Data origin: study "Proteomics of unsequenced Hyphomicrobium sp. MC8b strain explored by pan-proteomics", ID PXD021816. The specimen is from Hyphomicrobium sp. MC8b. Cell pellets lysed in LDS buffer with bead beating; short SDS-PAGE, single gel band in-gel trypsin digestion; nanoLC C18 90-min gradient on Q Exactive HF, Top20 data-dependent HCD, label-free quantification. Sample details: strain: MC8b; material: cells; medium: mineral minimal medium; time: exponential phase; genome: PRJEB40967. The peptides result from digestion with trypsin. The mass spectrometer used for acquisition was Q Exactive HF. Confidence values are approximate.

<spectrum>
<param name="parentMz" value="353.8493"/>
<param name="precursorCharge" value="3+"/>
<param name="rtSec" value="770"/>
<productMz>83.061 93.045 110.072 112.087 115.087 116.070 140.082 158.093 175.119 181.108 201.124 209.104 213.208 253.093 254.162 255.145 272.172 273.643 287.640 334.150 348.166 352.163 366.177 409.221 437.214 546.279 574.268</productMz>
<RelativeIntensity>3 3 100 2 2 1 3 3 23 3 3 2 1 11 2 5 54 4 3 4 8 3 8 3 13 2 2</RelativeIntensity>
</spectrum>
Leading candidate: HDLAHVDPR [near certain, 99%]
PTMs: none
Formula: C45H70N16O14
Mass error: +0.3 ppm
Share of listed intensity explained: 91%
Neutral mass: 1058.526 Da
Order taken from the database: H1-D2, V6-D7
Fragment assignments:
mz,ion
110.072,immonium H
112.087,immonium R-NH3
158.093,y1-NH3
175.119,y1
181.108,AH-CO internal
209.104,AH internal
253.093,b2
254.162,y2-H2O
255.145,y2-NH3
272.172,y2
287.640,b5++
348.166,b3-H2O
352.163,HVD internal
366.177,b3
409.221,a4
437.214,b4
546.279,a5
574.268,b5